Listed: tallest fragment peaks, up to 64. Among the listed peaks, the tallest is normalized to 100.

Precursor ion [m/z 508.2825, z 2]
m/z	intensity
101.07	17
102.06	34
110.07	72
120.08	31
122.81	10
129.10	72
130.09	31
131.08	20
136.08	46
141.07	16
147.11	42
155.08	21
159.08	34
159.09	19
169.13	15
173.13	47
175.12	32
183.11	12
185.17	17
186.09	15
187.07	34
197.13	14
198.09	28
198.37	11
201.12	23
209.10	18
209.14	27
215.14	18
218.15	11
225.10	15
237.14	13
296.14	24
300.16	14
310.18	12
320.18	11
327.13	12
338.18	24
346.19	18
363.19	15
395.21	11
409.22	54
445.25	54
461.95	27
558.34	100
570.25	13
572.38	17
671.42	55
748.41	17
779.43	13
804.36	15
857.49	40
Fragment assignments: 102.06 (E immonium) | 131.08 (a2) | 141.07 (b2-H2O) | 159.08 (b2) | 175.12 (y1) | 198.09 (b3-H2O) | 300.16 (GEI internal) | 327.13 (b4-H2O) | 346.19 (y3) | 445.25 (y4) | 558.34 (y5) | 671.42 (y6) | 857.49 (y8)
Peptide call: GTGEILVNGR
Certainty: high, 99%
PTMs: none
Molecular formula: C42H74N14O15
Calculated mass: 1014.5458 Da
Backbone bonds with an ion: 6 of 9
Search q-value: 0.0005
Species: Saccharomyces cerevisiae
Order taken from the database: G1-T2, G3-E4, N8-G9

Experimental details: The sample under study is from Saccharomyces cerevisiae. Sample details: material: mitochondria; genotype: wild type; method: Orbitrap Exploris 480, DDA positive mode. Cleavage enzyme: trypsin. Fragmentation: HCD.